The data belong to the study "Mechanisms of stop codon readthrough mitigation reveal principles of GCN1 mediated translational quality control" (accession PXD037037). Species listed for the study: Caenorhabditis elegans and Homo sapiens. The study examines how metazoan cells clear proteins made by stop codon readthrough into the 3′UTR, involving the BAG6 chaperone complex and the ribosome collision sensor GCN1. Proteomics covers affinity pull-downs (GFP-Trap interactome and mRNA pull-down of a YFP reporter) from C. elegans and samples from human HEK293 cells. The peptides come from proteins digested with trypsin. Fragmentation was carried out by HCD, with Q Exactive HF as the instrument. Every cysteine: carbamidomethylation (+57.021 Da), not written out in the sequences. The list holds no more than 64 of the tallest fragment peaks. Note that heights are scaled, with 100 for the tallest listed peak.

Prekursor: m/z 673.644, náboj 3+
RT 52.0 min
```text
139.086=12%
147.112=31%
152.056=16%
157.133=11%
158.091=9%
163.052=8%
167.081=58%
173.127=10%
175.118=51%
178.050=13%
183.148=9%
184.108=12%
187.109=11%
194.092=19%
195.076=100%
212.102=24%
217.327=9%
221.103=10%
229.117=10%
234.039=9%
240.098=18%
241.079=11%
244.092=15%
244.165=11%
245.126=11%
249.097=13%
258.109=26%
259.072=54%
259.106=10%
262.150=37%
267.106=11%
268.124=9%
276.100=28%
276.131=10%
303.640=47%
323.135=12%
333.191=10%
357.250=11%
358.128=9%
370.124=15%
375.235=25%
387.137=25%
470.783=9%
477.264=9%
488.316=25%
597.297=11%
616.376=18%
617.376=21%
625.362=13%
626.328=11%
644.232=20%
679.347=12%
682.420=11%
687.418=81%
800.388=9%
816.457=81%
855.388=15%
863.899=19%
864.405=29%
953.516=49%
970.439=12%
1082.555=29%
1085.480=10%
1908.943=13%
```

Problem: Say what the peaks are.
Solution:
ion	m/z
y1 +R	175.12
y2 +S	262.15
y3 +L	375.24
y4 +L	488.32
y5 +Q	616.38
y6 +A	687.42
y7 +E	816.46
y8 +H	953.52
y8^2+	477.26
y9 +E	1082.56
y11^2+ +FQ	679.35
b2 +QM[Oxidation]	276.10
y1-NH3	158.09
y2-NH3	245.13
y10-NH3^2+	597.30
y14-NH3^2+	863.90
b2-CH4SO	212.10
b2-NH3	259.07
b3-NH3	387.14
b5-H2O	644.23
int. QE-H2O	240.10
int. EH-H2O	249.10
int. QE	258.11
int. EH	267.11
int. FQ	276.13
y14-NH3^2+ M+1	864.41

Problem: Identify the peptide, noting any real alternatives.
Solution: QM[Oxidation]QEEFQEHEAQLLSR [99%]

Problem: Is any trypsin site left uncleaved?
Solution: None.

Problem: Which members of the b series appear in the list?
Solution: b2.

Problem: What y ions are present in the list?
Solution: y1, y2, y3, y4, y5, y6, y7, y8, y9 and y11.

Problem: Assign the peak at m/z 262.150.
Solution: Peak at m/z 262.150, assigned y2: the last 2 residues (SR), charge 1+.